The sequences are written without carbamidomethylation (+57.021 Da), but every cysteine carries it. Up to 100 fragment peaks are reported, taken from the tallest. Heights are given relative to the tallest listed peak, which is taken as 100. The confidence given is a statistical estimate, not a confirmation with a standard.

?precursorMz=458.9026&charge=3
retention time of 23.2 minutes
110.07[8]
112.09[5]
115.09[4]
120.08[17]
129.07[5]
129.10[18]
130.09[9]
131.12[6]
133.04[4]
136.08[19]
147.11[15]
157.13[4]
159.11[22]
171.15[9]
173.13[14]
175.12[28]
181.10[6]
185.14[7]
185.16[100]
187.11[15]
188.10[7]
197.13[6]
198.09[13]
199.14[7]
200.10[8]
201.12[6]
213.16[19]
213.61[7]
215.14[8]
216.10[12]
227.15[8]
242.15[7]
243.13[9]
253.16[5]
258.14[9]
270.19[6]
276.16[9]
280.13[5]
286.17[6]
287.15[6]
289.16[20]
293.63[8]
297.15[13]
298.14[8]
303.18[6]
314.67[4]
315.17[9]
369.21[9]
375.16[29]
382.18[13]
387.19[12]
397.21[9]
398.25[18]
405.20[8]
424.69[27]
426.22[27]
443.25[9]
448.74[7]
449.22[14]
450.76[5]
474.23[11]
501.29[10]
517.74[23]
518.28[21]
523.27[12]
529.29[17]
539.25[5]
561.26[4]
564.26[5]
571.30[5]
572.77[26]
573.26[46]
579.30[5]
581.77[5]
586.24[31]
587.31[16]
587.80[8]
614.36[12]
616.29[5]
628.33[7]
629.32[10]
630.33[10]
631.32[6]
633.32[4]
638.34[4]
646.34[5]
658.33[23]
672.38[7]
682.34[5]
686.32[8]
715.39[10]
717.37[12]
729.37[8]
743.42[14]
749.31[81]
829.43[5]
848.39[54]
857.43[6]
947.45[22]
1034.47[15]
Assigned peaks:
y1 +R 175.12
y3 +GG 289.16
y4 +H 426.22
y4++ 213.61
y5 +C 586.24
y5++ 293.63
y6 +Y 749.31
y6++ 375.16
y7 +V 848.39
y7++ 424.69
y8 +V 947.45
y8++ 474.23
y9++ +S 517.74
y10++ +Q 581.77
b2 +VI 213.16
y10-H2O++ 572.77
y10-NH3++ 573.26
y11-H2O++ 629.32
a2 185.16
int(SV-CO) 159.11
int(VV-CO) 171.15
int(SV) 187.11
int(QS-CO) 188.10
int(QS-H2O) 198.09
int(VV) 199.14
int(QS) 216.10
int(IQ) 242.15
int(SVV) 286.17
int(QSV-H2O) 297.15
int(QSV) 315.17
immonium H 110.07
immonium R-NH3 112.09
immonium C(cam) 133.04
immonium Y 136.08
Call: VIQSVVYCHGGR
Assignment confidence: near certain, 99%
Lower-ranked matches: none in contention
Chemical formula: C59H95N19O17S
Theoretical neutral mass: 1373.6874 Da
Explained intensity: 56%
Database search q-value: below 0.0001
Observed mass: 1373.686 Da
Residues whose order the peaks leave open: V1-I2

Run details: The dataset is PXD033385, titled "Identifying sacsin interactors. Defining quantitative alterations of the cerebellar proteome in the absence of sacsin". Organisms in this study: Homo sapiens and Mus musculus. Sample details: strain: C57BL/6; material: cerebellum; genotype: wild type; extract: whole tissue lysate (8 M urea); method: Orbitrap Exploris 480. Enzymatic digestion was performed using trypsin. Which fragmentation method? HCD.